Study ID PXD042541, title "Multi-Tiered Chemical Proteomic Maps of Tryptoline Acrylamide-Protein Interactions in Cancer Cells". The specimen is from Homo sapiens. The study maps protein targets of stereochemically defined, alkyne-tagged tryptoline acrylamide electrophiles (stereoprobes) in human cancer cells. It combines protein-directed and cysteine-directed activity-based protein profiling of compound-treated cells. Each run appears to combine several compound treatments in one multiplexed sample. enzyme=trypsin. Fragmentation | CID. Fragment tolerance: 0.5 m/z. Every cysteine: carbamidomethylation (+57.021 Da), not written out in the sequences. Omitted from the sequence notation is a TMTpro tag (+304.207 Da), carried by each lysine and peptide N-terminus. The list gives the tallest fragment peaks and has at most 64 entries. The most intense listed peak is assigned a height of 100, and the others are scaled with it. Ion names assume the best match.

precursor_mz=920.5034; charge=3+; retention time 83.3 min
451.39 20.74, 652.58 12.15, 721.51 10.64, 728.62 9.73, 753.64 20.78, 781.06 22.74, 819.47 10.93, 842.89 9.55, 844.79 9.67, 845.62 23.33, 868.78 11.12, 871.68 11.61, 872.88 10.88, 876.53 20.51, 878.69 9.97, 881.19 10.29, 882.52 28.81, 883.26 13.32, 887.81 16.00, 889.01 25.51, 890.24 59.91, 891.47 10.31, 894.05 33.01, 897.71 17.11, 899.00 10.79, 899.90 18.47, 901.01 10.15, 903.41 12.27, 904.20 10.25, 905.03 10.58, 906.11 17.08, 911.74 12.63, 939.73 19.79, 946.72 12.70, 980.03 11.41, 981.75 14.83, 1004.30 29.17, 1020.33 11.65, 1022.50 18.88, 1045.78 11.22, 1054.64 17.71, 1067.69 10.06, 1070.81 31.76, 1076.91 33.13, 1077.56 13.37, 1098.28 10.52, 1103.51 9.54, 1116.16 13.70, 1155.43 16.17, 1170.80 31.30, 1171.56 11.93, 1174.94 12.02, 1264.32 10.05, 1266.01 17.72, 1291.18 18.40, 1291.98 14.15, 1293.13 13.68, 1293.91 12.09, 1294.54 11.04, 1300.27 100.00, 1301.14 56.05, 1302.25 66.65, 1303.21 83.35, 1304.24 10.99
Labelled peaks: y1 at 451.39, y3 at 652.58, b4 at 721.51, y4 at 753.64, y8²⁺ or y15³⁺ at 781.06, y9²⁺ at 845.62, b5 at 868.78, y5 at 882.52, b10²⁺ at 890.24, y10²⁺ at 903.41, b11²⁺ at 939.73, y11²⁺ at 946.72, y6 at 981.75, b12²⁺ at 1004.30, y12²⁺ at 1020.33, b13²⁺ at 1054.64, b7 at 1070.81, y13²⁺ at 1076.91, b14²⁺ at 1098.28, b15²⁺ at 1155.43, y15²⁺ at 1170.80
Sequences that fit:
1. DTSLFSDEFKVETSNK (confident, 99%)
Mods: only the fixed ones | Monoisotopic mass: 2758.4847 Da | Error: +1.3 ppm | Intensity explained: 35% | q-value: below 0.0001 | From protein: Disintegrin and metalloproteinase domain-containing protein 10 (ADAM10, O14672) | Protein positions: 78-93 | Organism: Homo sapiens | Residues whose order the peaks leave open: T2-S3, E8-K10